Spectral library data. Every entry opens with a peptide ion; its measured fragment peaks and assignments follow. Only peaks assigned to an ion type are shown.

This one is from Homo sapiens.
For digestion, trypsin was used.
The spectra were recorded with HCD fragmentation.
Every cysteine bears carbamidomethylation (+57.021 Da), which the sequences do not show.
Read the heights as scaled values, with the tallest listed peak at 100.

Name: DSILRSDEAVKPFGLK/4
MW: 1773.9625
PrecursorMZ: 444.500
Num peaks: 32
102.055 7 Imm-E
120.081 14 Imm-F
129.103 100 y1-H2O
130.087 29 y1-NH3
147.113 28 y1
175.072 54 a2
185.056 2 b2-H2O
203.067 21 b2
260.197 3 y2
281.174 9 y5 2+
298.140 8 b3-H2O
302.150 16 internal PFG
317.219 10 y3
332.110 2 internal SDE
345.221 6 y6 2+
394.753 5 y7 2+
415.235 11 internal PFGL
430.270 6 y8 2+
449.589 10 y12 3+
464.288 8 y4
472.253 13 internal LRSD
485.790 3 y9-H2O 2+
487.281 63 y13 3+
494.794 7 y9 2+
524.977 35 y14 3+
553.986 12 y15 3+
561.341 67 y5
585.335 8 b5
595.825 2 y11 2+
689.436 25 y6
730.416 6 y13 2+
987.485 2 b9
Assignment confidence: 99%

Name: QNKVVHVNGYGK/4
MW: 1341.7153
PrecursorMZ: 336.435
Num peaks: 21
110.072 51 Imm-H
129.102 90 y1-H2O
130.086 12 y1-NH3
136.076 100 Imm-Y
147.113 30 y1
186.123 11 y2-H2O
187.108 5 y2-NH3
204.134 66 y2
209.139 10 internal VH-CO
226.083 6 b2-NH3
237.133 30 internal VH
344.698 12 b6-H2O 2+
345.190 28 b6-NH3 2+
367.197 14 y3
424.217 9 y4
453.245 45 b4-NH3
480.255 10 b9-NH3 2+
538.259 10 y5
552.315 10 b5-NH3
637.331 25 y6
689.372 30 b6-NH3
Assignment confidence: 99%

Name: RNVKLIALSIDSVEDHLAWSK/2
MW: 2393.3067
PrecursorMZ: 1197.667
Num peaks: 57
110.072 9 Imm-H
129.103 2 y1-H2O
147.114 2 y1
223.155 2 internal HL-CO
234.146 10 y2
251.152 4 internal HL
271.152 2 b2
322.188 4 internal HLA
370.221 5 b3
420.227 17 y3
437.214 2 internal DHLA
481.284 2 b4-NH3
491.264 38 y4
498.318 9 b4
583.406 2 a5
593.391 2 b5-H2O
604.348 17 y5
611.404 8 b5
696.495 5 a6
723.394 4 y6-H2O
724.489 18 b6
741.408 61 y6
767.528 2 a7
795.525 9 b7
827.468 9 b15 2+
838.420 2 y7-H2O
856.434 12 y7
880.615 4 a8
886.991 4 b16-H2O 2+
895.995 30 b16 2+
908.607 21 b8
944.027 5 b17-NH3 2+
952.537 35 b17 2+
979.056 9 b18-H2O 2+
979.541 11 b18-NH3 2+
985.480 8 y8
988.057 73 b18 2+
995.640 5 b9
1072.594 4 b19-NH3 2+
1081.097 44 b19 2+
1115.612 12 b20-H2O 2+
1116.107 18 b20-NH3 2+
1124.618 21 b20 2+
1153.582 4 y10-H2O
1171.584 28 y10
1188.666 56 precursor-H2O 2+
1189.161 100 precursor-NH3 2+
1223.753 47 b11
1409.860 8 b13
1486.718 9 y13
1538.905 14 b14
1599.818 2 y14
1636.902 4 b15-NH3
1653.928 55 b15
1670.835 7 y15
1904.086 9 b17
1975.096 5 b18
Assignment confidence: 99%

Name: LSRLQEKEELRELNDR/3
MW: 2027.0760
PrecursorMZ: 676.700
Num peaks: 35
101.071 14 Imm-Q
102.056 17 Imm-E
112.088 12 Imm-R-NH3
157.109 5 y1-H2O
158.092 12 y1-NH3
173.128 9 a2
175.119 100 y1
183.113 5 b2-H2O
201.123 9 b2
340.199 6 b3-NH3
357.226 9 b3
458.255 42 y7 2+
492.780 7 b8 2+
514.265 6 y8-NH3 2+
517.275 7 y4
522.776 12 y8 2+
598.366 6 b5
628.315 5 y5-H2O
642.334 6 y10-H2O 2+
646.317 13 y5
651.345 13 y10 2+
670.697 11 precursor-H2O 3+
671.026 39 precursor-NH3 3+
699.415 7 a6
715.870 7 y11 2+
727.416 14 b6
779.894 7 y12 2+
785.387 7 y6-NH3
836.440 8 y13 2+
918.978 6 b15-NH3 2+
927.487 26 b15 2+
949.481 6 y15-NH3 2+
984.536 6 b8
1085.595 6 a9
1113.594 11 b9
Assignment confidence: 99%

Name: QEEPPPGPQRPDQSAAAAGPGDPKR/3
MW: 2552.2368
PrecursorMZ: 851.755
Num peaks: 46
101.071 10 a1
102.055 11 Imm-E
167.118 3 internal PP-CO
175.119 17 y1
195.113 3 internal PP
212.103 4 internal GPG
213.087 7 internal PD
227.103 13 internal EP
230.113 11 a2
240.097 14 b2-H2O
241.082 17 b2-NH3
258.109 31 b2
335.188 3 y6 2+
369.141 29 b3-H2O
387.152 34 b3
399.216 3 y8 2+
400.267 72 y3
466.196 3 b4-H2O
467.181 11 b4-NH3
655.808 3 b12-H2O 2+
656.308 4 b12-NH3 2+
669.369 17 y6
723.038 100 y22 3+
726.388 27 y7
797.426 24 y8
799.373 3 b15-NH3 2+
834.401 3 b16-H2O 2+
834.879 3 b16-NH3 2+
845.749 54 precursor-H2O 3+
868.458 13 y9
909.962 4 y18 2+
914.422 3 b18 2+
938.467 8 y19 2+
939.491 16 y10
942.948 2 b19 2+
987.002 31 y20 2+
1010.525 3 y11
1027.012 6 y21-NH3 2+
1035.528 38 y21 2+
1068.493 7 b22-H2O 2+
1068.983 12 b22-NH3 2+
1077.511 3 b22 2+
1084.056 88 y22 2+
1139.564 3 y23-H2O 2+
1148.569 11 y23 2+
1225.612 8 y13
Assignment confidence: 99%